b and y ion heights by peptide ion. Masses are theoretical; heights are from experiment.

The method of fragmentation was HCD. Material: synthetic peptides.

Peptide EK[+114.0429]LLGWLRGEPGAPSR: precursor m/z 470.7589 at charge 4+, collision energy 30
175.119 130 y1+
180.106 450 y3++
215.624 20 y4++
262.151 160 y2+
292.661 50 y6++
359.204 999 y3+
372.188 80 b2+
409.219 10 y11+++
430.241 90 y4+
463.744 20 y9++
485.272 80 b3+
487.262 130 y5+
520.286 110 y10++
584.315 50 y6+
598.356 30 b4+
613.325 60 y11++
641.836 230 y12++
648.857 210 b10++
655.377 20 b5+
698.378 20 y13++
725.894 170 b12++
761.412 30 b13++
841.457 20 b6+
1296.706 20 b10+

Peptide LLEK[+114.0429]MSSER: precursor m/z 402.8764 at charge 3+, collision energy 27
175.119 130 y1+
227.175 250 b2+
239.616 30 y4++
299.682 20 b4++
304.162 70 y2+
356.218 40 b3+
391.194 360 y3+
426.206 130 y6++
478.226 999 y4+
490.727 80 y7++
547.269 210 y8++
598.356 40 b4+
609.266 629 y5+
729.396 20 b5+
816.428 20 b6+
851.404 100 y6+
980.447 20 y7+

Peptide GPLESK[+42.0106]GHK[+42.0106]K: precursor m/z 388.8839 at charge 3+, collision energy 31
147.113 190 y1+
155.081 819 b2+
227.642 50 y3++
256.153 40 y4++
268.166 70 b3+
317.218 659 y2+
341.206 280 y5++
384.722 629 y6++
397.208 20 b4+
449.243 290 y7++
454.277 280 y3+
505.785 529 y8++
511.299 929 y4+
554.311 30 y9++
681.404 270 y5+
711.367 40 b7+
768.436 999 y6+
897.479 330 y7+

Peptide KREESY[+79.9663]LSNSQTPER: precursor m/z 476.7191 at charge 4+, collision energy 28
175.119 230 y1+
201.111 140 y3++
251.635 40 y4++
304.162 80 y2+
315.664 30 y5++
401.214 999 y3+
425.519 200 b10+++
437.179 250 b6++
459.717 30 y8++
468.205 320 b11+++
493.721 260 b7++
502.262 619 y4+
537.237 170 b8++
594.258 320 b9++
630.321 100 y5+
637.774 290 y10++
873.350 100 b6+
986.434 100 b7+

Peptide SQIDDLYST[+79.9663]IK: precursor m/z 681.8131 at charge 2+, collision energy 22
147.113 60 y1+
216.098 999 b2+
260.197 30 y2+
329.182 210 b3+
441.211 60 y3+
444.209 60 b4+
528.243 100 y4+
559.236 30 b5+
574.268 40 y9++
672.320 160 b6+
691.306 180 y5+
804.390 70 y6+
835.383 40 b7+
919.417 120 y7+
1034.444 609 y8+
1147.528 869 y9+

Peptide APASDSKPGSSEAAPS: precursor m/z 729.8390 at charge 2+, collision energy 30
169.097 323 b2+
203.103 999 y2+
240.134 154 b3+
274.140 92 y3+
327.166 61 b4+
442.193 169 b5+
474.219 15 y5+
529.225 123 b6+
557.754 61 b12++
593.273 154 b13++
628.791 123 b14++
657.320 138 b7+
677.318 61 b15++
694.320 123 y15++
802.358 46 y9+
811.394 46 b9+
898.427 46 b10+
1017.485 61 y11+
1114.501 31 b12+
1132.512 15 y12+
1185.538 77 b13+
1219.544 77 y13+
1256.575 307 b14+
1290.581 108 y14+

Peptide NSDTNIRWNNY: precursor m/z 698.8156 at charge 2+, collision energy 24
182.081 179 y1+
202.082 671 b2+
296.124 477 y2+
317.109 209 b3+
410.167 164 y3+
418.157 298 b4+
532.200 149 b5+
540.765 15 y8++
551.257 164 b9++
596.246 224 y4+
598.278 45 y9++
608.279 760 b10++
641.794 149 y10++
645.284 388 b6+
752.347 999 y5+
801.385 462 b7+
865.432 298 y6+
979.474 403 y7+
987.464 253 b8+
1080.522 403 y8+
1101.507 418 b9+
1195.549 552 y9+
1215.550 75 b10+
1282.581 45 y10+